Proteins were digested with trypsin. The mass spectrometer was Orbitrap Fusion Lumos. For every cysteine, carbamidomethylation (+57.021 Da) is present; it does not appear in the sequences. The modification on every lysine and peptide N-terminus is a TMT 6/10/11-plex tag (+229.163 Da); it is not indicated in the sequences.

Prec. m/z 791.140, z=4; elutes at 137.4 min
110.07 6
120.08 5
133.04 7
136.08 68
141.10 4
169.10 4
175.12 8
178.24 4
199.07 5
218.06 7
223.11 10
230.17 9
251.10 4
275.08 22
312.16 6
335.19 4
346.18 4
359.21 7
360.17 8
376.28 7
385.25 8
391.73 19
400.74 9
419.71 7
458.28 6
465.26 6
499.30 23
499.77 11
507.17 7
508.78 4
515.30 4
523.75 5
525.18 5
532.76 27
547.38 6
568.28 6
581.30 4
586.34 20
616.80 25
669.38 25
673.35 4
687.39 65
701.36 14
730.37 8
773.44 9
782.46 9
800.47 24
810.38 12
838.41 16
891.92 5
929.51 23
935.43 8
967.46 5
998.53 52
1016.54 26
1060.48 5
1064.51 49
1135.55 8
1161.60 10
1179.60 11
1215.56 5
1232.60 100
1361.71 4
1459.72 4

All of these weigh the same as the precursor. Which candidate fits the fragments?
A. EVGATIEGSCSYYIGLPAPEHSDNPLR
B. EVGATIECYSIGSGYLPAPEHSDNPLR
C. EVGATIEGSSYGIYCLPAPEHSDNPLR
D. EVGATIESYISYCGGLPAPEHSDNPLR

EVGATIESYISYCGGLPAPEHSDNPLR, option D.

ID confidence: very strong
Labelled peaks: 110.07 (immonium H), 133.04 (immonium C(cam)), 136.08 (immonium Y), 141.10 (internal-PA-28), 169.10 (internal-PA), 175.12 (y1), 218.06 (internal-CG), 223.11 (internal-SY-28), 230.17 (tag ion), 251.10 (internal-SY), 275.08 (internal-CGG), 359.21 (b1), 385.25 (y3), 419.71 (y7^2+), 458.28 (b2), 499.30 (y4), 515.30 (b3), 523.75 (y9-18^2+), 532.76 (y9^2+), 568.28 (y10^2+), 586.34 (b4), 616.80 (y11^2+), 669.38 (b5-18), 673.35 (y12^2+), 687.39 (b5), 701.36 (y6), 730.37 (y14^2+), 782.46 (b6-18), 800.47 (b6), 810.38 (y15^2+), 838.41 (y7), 891.92 (y16^2+), 929.51 (b7), 935.43 (y17^2+), 967.46 (y8), 998.53 (b8-18), 1016.54 (b8), 1064.51 (y9), 1135.55 (y10), 1161.60 (b9-18), 1179.60 (b9), 1215.56 (y11-17), 1232.60 (y11), 1361.71 (b11-18), 1459.72 (y14)